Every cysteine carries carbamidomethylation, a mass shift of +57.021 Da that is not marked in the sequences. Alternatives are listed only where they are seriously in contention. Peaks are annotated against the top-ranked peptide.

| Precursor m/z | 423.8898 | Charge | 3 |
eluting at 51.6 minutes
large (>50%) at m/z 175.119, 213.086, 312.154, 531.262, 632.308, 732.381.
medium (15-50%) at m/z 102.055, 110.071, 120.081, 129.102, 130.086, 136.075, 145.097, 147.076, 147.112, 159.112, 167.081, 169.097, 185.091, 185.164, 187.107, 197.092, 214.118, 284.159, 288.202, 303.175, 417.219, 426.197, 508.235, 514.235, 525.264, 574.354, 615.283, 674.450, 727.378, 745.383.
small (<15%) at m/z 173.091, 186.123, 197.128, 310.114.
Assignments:
175.119 → y1 +R
303.175 → y2 +Q
417.219 → y3 +N
531.262 → y4 +N
632.308 → y5 +T
214.118 → b2 +VN
426.197 → b4 +PD
525.264 → b5 +V
514.235 → y4-17
615.283 → y5-17
727.378 → y6-18
197.092 → b2-17
508.235 → b5-17
186.123 → a2
185.091 → int(PD-28)
213.086 → int(PD)
312.154 → int(PDV)
What it could be: {"VNPDVLTNNQR": "99%"}
Mods: none
Monoisotopic mass: 1268.6473 Da
Error: +0.2 ppm
Cleavages seen: 8 of 10
Organism: Mus musculus
Precursor neutral mass: 1268.648 Da
Residues the ladder does not order: V1-N2, P3-D4

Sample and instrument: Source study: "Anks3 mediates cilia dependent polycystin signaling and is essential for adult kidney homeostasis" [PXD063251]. Biological source: Mus musculus. Recorded for this sample: strain: Pkd1 flox/flox; Pax8rtTA; TetOCre; material: primary kidney cell culture; extract: anti-Anks3 immunoprecipitate, 75 kDa gel band. Protein cleavage by trypsin. These spectra were measured on Q Exactive Plus.